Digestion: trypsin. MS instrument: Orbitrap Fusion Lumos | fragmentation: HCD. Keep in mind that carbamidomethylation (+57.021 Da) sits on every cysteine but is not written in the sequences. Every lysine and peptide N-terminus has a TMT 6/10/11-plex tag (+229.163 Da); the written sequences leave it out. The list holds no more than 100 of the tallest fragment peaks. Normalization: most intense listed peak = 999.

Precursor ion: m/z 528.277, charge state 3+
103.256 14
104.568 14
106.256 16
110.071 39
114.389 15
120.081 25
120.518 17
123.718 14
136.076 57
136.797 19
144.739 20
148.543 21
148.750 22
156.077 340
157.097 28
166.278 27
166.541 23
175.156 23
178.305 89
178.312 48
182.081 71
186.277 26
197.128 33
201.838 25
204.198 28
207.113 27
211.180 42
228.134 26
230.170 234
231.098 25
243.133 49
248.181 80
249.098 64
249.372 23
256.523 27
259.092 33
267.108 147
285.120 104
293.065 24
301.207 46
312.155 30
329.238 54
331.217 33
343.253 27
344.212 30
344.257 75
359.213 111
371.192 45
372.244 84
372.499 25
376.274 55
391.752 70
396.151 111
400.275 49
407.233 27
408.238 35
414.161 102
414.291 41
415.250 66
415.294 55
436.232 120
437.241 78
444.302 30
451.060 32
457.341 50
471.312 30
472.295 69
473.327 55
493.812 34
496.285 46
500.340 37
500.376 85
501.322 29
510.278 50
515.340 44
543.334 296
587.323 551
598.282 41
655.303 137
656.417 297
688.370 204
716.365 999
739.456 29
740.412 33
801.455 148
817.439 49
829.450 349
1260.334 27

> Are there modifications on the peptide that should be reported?
Modifications to report: none.

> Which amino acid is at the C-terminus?
Histidine, symbol H.

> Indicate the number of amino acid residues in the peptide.
Residue count: 12.

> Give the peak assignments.
156.077 -> y1, 285.120 -> y2, 414.161 -> y3, 598.282 -> y5, 655.303 -> y6, 359.213 -> b1, 472.295 -> b2, 587.323 -> b3, 716.365 -> b4, 829.450 -> b5, 267.108 -> y2-18, 396.151 -> y3-18, 331.217 -> a1, 444.302 -> a2, 688.370 -> a4, 801.455 -> a5, 157.097 -> internal VG, 228.134 -> internal VGA, 231.098 -> internal EE-28, 243.133 -> internal EL, 259.092 -> internal EE, 371.192 -> internal GAIE, 110.071 -> H immonium, 230.170 -> intact tag

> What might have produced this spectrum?
#1 ELDELVGAIEEH	0.99

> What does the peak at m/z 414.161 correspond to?
The peak at m/z 414.161 is y3: the last 3 residues (EEH), charge 1+.